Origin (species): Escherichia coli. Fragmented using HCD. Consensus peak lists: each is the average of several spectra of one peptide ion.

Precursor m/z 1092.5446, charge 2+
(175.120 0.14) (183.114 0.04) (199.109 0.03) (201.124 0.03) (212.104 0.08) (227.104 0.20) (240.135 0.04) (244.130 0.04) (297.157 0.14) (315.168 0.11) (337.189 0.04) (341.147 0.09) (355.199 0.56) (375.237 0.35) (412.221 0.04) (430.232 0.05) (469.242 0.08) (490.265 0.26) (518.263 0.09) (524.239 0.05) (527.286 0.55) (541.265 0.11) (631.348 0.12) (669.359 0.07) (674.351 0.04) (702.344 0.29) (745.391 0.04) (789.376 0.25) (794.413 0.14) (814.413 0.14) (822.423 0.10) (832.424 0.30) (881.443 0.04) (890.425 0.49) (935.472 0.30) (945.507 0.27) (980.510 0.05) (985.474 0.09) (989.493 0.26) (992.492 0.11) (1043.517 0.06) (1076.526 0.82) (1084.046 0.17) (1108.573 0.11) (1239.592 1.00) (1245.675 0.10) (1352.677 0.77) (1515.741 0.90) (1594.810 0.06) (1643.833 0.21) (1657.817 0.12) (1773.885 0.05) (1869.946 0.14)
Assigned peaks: {"175.120": "y1 +R", "375.237": "y3 +SL", "490.265": "y4 +D", "702.344": "y6 +PD", "789.376": "y7 +S", "890.425": "y8 +T", "989.493": "y9 +V", "1076.526": "y10 +S", "1239.592": "y11 +Y", "1352.677": "y12 +L", "1515.741": "y13 +Y", "1643.833": "y14 +K", "822.423": "y14++", "1869.946": "y16 +PE", "935.472": "y16++", "992.492": "y17++ +N", "201.124": "b2 +VT", "315.168": "b3 +N", "412.221": "b4 +P", "541.265": "b5 +E", "669.359": "b6 +K", "832.424": "b7 +Y", "945.507": "b8 +L", "1108.573": "b9 +Y", "183.114": "b2-H2O", "297.157": "b3-H2O", "524.239": "b5-NH3", "814.413": "b7-H2O", "1084.046": "parent-NH3++", "199.109": "internal-PE-CO", "212.104": "internal-NP", "227.104": "internal-PE", "337.189": "internal-PEK-H2O", "341.147": "internal-NPE", "355.199": "internal-PEK", "469.242": "internal-NPEK", "518.263": "internal-PEKY", "631.348": "internal-PEKYL", "794.413": "internal-PEKYLY"}
Call: VTNPEKYLYSVTSPDDSLR
How sure: 0.99
Elemental formula: C96H150N24O34
Calculated mass: 2183.0746 Da
Share of listed intensity explained: 87%
Protein: Modulator of FtsH protease HflK (hflK, P0ABC7)
Location: 167-185
Organism: Escherichia coli
Order not shown by the fragments: V1-T2, P14-D15, S17-L18